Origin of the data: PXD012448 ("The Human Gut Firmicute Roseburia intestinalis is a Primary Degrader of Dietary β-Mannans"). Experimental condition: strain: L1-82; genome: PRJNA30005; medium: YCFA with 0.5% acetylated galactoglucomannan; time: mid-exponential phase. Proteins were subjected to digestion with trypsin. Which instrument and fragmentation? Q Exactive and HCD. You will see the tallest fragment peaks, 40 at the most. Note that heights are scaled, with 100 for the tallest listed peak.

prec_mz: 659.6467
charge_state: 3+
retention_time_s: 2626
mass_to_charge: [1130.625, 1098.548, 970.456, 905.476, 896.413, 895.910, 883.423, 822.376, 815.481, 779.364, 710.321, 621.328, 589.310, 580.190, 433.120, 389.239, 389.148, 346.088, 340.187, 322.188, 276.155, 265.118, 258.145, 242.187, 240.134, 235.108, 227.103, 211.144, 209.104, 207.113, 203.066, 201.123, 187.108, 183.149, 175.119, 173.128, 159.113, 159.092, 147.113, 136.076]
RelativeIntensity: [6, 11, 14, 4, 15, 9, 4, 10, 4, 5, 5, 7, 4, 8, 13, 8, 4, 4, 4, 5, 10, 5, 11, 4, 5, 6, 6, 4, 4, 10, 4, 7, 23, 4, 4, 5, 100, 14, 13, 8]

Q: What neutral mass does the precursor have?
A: M = (m/z − 1.00728) × 3 = 1975.918 Da.

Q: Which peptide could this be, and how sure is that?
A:
1. SVFSDDDIKSFDTMLEK | 99%

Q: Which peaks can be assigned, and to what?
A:
147.113 → y1
159.113 → a2
187.108 → b2
203.066 → int(SD)
207.113 → int(FS-CO)
235.108 → int(FS)
242.187 → int(IK)
258.145 → y2-H2O
276.155 → y2
346.088 → int(DDD)
389.239 → y3
433.120 → int(SDDD)
621.328 → y5
822.376 → y14^2+
883.423 → y7
895.910 → y15^2+
896.413 → y15^2+ isotope
970.456 → y8
1098.548 → y9

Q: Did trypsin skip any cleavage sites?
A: Yes, 1; the enzyme did not cut after K9.

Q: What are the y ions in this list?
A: y1, y2, y3, y5, y7, y8, y9, y14 and y15.

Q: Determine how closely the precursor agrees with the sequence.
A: Against the calculated m/z of 659.6434, the error is +5.0 ppm.

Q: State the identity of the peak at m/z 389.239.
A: The signal at m/z 389.239 corresponds to y3, namely the last 3 residues (LEK), charge 1+.